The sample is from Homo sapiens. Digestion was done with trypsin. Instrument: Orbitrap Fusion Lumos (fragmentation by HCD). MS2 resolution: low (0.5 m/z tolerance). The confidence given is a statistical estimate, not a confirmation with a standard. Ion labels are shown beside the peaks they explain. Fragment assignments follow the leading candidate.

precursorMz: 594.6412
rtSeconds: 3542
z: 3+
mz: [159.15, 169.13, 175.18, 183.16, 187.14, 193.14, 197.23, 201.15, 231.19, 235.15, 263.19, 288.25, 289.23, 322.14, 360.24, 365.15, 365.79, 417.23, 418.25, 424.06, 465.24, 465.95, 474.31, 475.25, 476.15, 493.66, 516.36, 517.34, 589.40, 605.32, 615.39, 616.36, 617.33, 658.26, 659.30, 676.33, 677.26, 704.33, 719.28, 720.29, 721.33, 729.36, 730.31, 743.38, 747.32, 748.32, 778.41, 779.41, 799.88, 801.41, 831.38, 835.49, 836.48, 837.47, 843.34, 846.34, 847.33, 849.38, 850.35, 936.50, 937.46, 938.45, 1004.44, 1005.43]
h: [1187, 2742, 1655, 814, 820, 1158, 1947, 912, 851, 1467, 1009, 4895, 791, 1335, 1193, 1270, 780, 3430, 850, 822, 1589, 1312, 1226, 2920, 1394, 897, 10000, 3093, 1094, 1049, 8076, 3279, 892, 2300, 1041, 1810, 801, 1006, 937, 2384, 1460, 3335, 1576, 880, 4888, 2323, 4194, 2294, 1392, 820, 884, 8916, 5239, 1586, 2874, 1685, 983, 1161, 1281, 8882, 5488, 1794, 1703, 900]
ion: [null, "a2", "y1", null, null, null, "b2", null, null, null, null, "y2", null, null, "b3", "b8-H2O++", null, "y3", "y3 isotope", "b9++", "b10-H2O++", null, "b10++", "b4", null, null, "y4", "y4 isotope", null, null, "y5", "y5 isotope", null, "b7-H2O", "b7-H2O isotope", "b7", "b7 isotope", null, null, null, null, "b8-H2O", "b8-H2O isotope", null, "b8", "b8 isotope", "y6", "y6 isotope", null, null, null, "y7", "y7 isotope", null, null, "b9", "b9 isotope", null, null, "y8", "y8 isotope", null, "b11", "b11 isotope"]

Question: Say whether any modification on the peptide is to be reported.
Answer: No, nothing to report.

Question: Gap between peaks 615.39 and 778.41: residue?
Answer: gap=163.02; residue=tyrosine (Y); residue mass=163.06

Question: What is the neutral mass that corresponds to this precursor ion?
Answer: From (m/z − 1.00728) × 3 we get 1780.902 Da.

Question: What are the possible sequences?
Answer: {"PVYDGGSAVTGYVVEIR": "99%"}

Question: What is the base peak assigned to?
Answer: The peak at m/z 516.36 is assigned to y4, which represents the last 4 residues (VEIR), charge 1+.

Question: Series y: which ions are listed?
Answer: y1, y2, y3, y4, y5, y6, y7 and y8.